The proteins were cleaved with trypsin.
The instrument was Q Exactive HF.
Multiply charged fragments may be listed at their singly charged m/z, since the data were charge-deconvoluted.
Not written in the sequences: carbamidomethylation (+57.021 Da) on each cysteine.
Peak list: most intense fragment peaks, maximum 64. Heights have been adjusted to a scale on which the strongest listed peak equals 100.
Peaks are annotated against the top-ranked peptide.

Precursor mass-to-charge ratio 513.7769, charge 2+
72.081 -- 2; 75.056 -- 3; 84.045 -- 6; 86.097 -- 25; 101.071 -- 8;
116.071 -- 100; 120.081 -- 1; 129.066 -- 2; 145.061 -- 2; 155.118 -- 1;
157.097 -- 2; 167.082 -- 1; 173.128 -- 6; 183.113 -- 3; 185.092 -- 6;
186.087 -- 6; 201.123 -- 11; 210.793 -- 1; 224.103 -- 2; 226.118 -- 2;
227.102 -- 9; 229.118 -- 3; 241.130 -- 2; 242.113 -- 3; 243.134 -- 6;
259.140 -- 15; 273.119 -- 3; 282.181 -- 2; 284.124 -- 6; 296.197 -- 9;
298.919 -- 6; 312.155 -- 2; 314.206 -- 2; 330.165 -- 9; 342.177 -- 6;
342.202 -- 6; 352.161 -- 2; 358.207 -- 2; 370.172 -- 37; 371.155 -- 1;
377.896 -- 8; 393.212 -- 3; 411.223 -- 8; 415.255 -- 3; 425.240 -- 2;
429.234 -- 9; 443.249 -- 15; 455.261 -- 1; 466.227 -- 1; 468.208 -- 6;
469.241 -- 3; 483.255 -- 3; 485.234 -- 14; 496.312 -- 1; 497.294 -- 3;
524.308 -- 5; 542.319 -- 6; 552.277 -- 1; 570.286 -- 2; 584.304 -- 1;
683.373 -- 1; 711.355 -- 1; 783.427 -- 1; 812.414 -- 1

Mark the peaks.
72.08 is imm. V, 84.05 is imm. E-H2O, 86.10 is imm. L/I, 101.07 is imm. Q, 116.07 is y(1), 145.06 is int SG, 157.10 is int PS-CO, 167.08 is int PS-H2O, 173.13 is a(2), 183.11 is b(2)-H2O, 185.09 is int PS, 186.09 is int GQ, 201.12 is b(2), 224.10 is int PSG-H2O, 226.12 is y(2)-H2O, 227.10 is y(2)-NH3, 229.12 is int EV, 242.11 is int PSG, 243.13 is int IE, 273.12 is int SGQ, 284.12 is y(3)-NH3, 296.20 is b(3)-H2O, 312.16 is int SIE-H2O, 314.21 is b(3), 330.17 is int SIE, 342.20 is int IEV, 370.17 is y(4)-H2O, 371.16 is y(4)-NH3, 415.26 is a(4), 425.24 is b(4)-H2O, 429.23 is int SIEV, 443.25 is b(4), 468.21 is y(5)-NH3, 485.23 is y(5), 524.31 is b(5)-H2O, 542.32 is b(5), 584.30 is y(6), 783.43 is b(8)

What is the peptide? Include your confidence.
LSIEVPSGQP
Confidence in the match: very strong

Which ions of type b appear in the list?
b2, b3, b4, b5 and b8.